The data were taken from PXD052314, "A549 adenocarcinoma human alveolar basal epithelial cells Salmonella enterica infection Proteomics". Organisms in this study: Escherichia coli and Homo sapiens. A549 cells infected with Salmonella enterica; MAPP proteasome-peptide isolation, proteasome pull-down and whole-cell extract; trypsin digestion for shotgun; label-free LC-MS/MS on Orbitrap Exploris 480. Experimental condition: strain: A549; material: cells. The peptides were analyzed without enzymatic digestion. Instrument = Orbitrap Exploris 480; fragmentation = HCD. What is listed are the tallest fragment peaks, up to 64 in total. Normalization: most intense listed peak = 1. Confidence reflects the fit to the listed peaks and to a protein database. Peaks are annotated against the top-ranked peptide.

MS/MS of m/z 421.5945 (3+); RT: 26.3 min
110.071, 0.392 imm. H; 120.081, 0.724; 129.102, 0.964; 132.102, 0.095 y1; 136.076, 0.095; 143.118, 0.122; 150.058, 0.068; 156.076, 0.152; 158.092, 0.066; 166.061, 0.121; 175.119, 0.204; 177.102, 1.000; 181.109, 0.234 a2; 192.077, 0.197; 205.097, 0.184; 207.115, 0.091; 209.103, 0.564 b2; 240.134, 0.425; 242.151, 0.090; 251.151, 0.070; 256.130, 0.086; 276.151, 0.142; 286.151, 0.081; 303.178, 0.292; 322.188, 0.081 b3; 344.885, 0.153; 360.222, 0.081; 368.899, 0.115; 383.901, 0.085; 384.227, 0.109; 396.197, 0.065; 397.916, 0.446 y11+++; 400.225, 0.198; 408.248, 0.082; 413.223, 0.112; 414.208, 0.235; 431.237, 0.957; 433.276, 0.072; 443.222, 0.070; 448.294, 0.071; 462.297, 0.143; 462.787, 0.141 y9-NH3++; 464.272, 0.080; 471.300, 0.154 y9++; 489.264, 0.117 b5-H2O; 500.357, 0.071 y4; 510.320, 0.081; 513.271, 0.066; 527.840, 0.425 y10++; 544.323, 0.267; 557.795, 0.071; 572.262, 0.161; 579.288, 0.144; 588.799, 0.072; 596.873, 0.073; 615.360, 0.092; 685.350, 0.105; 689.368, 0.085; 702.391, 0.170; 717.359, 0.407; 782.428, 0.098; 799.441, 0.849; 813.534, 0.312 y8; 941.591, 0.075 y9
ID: AHLQGGAKRVII - strong
Modified residues: none
Molecular formula: C56H99N19O14
Calculated monoisotopic mass: 1261.7619 Da
Precursor error: -0.2 ppm
Explained intensity: 23%
Bonds covered: 6 of 11
Organism: Homo sapiens
Precursor neutral mass: 1261.762 Da
Stretches of unproven order: G5-K8, R9-I11
Likely interfering peptide: SARTYLERHM (3+, m/z 421.88): 150.06: y1, 443.22: y3, 572.26: y4, 579.29: b5, 685.35: y5